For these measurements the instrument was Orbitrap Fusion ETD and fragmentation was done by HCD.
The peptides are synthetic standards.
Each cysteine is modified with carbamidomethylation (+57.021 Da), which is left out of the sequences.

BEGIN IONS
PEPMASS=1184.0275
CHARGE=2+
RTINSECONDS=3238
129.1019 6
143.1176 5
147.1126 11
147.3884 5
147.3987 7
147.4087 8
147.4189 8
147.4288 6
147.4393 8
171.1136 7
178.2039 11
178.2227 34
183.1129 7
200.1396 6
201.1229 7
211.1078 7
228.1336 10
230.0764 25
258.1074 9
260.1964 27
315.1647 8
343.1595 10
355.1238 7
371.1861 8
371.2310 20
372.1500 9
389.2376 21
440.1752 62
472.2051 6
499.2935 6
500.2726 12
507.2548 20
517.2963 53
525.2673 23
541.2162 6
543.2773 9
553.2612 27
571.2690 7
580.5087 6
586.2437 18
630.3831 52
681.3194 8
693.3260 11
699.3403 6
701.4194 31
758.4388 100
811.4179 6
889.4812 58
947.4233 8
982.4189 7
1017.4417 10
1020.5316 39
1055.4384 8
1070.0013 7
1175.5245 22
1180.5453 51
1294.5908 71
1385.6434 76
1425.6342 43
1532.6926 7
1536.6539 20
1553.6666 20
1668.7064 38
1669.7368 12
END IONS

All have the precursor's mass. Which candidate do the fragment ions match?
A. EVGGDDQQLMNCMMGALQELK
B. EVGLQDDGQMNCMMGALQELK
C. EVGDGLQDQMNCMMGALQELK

EVGDGLQDQMNCMMGALQELK, listed as C. How many b and y ions match? 14 for A, 14 for B and 16 for C.

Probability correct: 99%
Peak assignments:
y1-H2O	129.1019
int(GL-CO)	143.1176
y1	147.1126
int(GL)	171.1136
a2	201.1229
b2-H2O	211.1078
int(GDG)	230.0764
int(QE)	258.1074
y2	260.1964
int(GDGL)	343.1595
int(LQE)	371.1861
y3-H2O	371.2310
int(QDQ)	372.1500
y3	389.2376
b5-H2O	440.1752
y4-H2O	499.2935
y4-NH3	500.2726
y4	517.2963
a6	543.2773
b6-H2O	553.2612
b6	571.2690
y5	630.3831
b7-H2O	681.3194
b7	699.3403
y6	701.4194
y7	758.4388
y8	889.4812
y9	1020.5316
b10-H2O	1055.4384
prec-NH3++	1175.5245
y10	1180.5453
y11	1294.5908
y12	1425.6342
y13-NH3	1536.6539
y13	1553.6666
y14	1668.7064
y14 isotope	1669.7368